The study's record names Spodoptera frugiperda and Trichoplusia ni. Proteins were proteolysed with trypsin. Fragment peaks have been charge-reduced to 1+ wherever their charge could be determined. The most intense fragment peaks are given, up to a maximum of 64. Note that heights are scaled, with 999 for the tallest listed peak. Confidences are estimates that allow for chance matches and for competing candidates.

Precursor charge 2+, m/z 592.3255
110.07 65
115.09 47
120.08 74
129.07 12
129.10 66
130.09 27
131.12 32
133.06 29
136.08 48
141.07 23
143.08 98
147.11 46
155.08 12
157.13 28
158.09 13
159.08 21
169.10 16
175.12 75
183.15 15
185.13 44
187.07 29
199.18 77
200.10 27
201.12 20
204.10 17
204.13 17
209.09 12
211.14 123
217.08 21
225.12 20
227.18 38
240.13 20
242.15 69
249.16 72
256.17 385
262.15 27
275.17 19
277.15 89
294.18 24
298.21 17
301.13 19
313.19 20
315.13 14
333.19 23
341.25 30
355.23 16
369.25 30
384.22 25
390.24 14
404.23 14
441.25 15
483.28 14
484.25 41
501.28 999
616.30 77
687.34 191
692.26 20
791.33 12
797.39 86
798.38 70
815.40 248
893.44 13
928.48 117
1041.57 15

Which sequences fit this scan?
{"AALLQADPAASR": 0.99}

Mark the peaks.
175.12 y1, 262.15 y2, 333.19 y3, 404.23 y4, 501.28 y5, 616.30 y6, 687.34 y7, 815.40 y8, 928.48 y9, 1041.57 y10, 143.08 b2, 256.17 b3, 369.25 b4, 158.09 y1-NH3, 484.25 y5-NH3, 797.39 y8-H2O, 798.38 y8-NH3, 115.09 a2, 341.25 a4, 141.07 internal-AS-H2O, 157.13 internal-AL-CO, 159.08 internal-AS, 169.10 internal-PA, 185.13 internal-AL, 187.07 internal-AD, 199.18 internal-LL-CO, 200.10 internal-QA, 227.18 internal-LL, 240.13 internal-PAA, 242.15 internal-LQ, 298.21 internal-ALL, 313.19 internal-LQA, 315.13 internal-QAD, 355.23 internal-LLQ

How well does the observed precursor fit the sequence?
The m/z should be 592.3251 in theory, so the error is +0.6 ppm.

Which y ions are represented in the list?
y1, y2, y3, y4, y5, y6, y7, y8, y9 and y10.

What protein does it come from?
ubiquitinyl hydrolase 1 (LOC118275880, A0A9R0DQ80, Spodoptera frugiperda), residues 1805 to 1816 (not unique: other genes encoding it, 1).

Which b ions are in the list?
b2, b3 and b4.